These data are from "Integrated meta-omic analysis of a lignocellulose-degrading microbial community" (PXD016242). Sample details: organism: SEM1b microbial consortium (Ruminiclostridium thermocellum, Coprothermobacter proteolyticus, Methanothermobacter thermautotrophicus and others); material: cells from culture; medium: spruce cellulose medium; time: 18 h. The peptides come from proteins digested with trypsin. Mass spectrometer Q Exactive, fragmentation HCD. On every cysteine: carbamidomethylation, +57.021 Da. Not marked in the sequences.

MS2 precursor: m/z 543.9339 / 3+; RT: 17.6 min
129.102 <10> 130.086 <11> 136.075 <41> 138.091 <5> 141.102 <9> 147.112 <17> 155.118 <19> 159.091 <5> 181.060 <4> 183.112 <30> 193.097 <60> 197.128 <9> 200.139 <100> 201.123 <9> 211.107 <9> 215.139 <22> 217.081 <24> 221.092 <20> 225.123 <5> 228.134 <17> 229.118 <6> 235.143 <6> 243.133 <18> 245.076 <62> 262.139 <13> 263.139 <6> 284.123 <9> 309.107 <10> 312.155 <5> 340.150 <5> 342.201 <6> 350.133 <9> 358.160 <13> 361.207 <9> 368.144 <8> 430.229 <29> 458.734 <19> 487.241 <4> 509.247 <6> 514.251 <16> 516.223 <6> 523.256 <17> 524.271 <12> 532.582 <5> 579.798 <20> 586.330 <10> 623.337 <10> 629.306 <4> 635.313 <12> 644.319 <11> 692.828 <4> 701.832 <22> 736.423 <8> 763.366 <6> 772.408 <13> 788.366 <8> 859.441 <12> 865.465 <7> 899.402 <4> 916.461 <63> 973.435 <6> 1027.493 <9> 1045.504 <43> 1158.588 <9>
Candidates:
- NLDELEGSWRPGEK, confident
Monoisotopic mass: 1628.7794 Da; Mass error: +0.3 ppm; Explained intensity: 65%; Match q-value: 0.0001; Source protein: M18 family aminopeptidase (lap, B5Y7J5); Location: 54-67; Measured neutral mass: 1628.780 Da; Stretches of unproven order: N1-L2, P11-E13
What each peak is: 147.112 -> y1+, 430.229 -> y4+, 586.330 -> y5+, 772.408 -> y6+, 859.441 -> y7+, 916.461 -> y8+, 458.734 -> y8++, 1045.504 -> y9+, 523.256 -> y9++, 1158.588 -> y10+, 579.798 -> y10++, 644.319 -> y11++, 701.832 -> y12++, 228.134 -> b2+, 129.102 -> y1-H2O+, 130.086 -> y1-NH3+, 1027.493 -> y9-H2O+, 514.251 -> y9-H2O++, 635.313 -> y11-H2O++, 692.828 -> y12-H2O++, 211.107 -> b2-NH3+, 200.139 -> a2+, 201.123 -> internal LD-CO, 215.139 -> internal EL-CO, 217.081 -> internal DE-CO, 225.123 -> internal EL-H2O, 229.118 -> internal LD, 243.133 -> internal EL, 245.076 -> internal DE, 284.123 -> internal PGE, 340.150 -> internal LDE-H2O, 358.160 -> internal LDE, 487.241 -> internal GSWR, 159.091 -> W immonium